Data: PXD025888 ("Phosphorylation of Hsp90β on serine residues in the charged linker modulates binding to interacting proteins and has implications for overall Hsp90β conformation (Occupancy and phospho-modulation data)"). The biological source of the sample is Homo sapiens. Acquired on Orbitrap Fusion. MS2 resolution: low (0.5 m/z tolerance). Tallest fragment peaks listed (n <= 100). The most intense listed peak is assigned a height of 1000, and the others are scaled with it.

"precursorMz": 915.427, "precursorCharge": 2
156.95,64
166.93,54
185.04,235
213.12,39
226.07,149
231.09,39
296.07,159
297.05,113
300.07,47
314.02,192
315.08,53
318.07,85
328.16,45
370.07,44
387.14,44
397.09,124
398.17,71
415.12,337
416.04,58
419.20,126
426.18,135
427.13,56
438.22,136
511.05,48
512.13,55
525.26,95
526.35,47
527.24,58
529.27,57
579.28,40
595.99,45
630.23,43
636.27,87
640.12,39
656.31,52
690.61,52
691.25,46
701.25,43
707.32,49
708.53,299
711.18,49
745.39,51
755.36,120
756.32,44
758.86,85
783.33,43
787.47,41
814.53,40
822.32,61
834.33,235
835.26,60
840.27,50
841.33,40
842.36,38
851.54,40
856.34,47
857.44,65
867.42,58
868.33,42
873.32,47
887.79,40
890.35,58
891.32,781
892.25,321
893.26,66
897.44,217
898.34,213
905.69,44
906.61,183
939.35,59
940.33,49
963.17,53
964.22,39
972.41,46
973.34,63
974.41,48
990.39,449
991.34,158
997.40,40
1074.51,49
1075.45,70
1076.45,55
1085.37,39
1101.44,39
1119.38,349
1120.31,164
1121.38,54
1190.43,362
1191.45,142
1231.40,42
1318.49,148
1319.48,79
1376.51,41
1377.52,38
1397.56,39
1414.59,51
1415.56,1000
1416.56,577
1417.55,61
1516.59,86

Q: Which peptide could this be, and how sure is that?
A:
#1 PSETPQAEVGPTGC[+57.0215]PHR[+10.0083] (confidence 99%)

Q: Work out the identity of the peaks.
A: 156.95: a_2; 185.04: b_2 or y_1; 296.07: b_3-H2O; 314.02: b_3; 387.14: a_4; 397.09: b_4-H2O; 415.12: b_4; 416.04: b_4 M+1; 419.20: y_3; 512.13: b_5; 579.28: y_4; 636.27: y_5; 640.12: b_6; 708.53: y_13++; 711.18: b_7; 758.86: y_14++; 822.32: b_8-H2O; 834.33: y_7; 835.26: y_7 M+1; 840.27: b_8; 873.32: y_8-H2O; 891.32: y_8; 892.25: y_8 M+1; 906.61: precursor-H2O++; 939.35: b_9; 972.41: y_9-H2O; 973.34: y_9-NH3; 974.41: y_9-NH3 M+1; 990.39: y_9; 991.34: y_9 M+1; 1075.45: b_11-H2O; 1101.44: y_10-H2O; 1119.38: y_10; 1120.31: y_10 M+1; 1190.43: y_11; 1191.45: y_11 M+1; 1318.49: y_12; 1319.48: y_12 M+1; 1397.56: y_13-H2O; 1415.56: y_13; 1416.56: y_13 M+1; 1516.59: y_14

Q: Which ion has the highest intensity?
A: That's y_13 at m/z 1415.56, in other words the last 13 residues (PQAEVGPTGCPHR), charge 1+.

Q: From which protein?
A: Cystathionine beta-synthase (CBS, P35520), residues 2 to 18.

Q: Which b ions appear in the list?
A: b3, b4, b5, b6, b7, b8 and b9.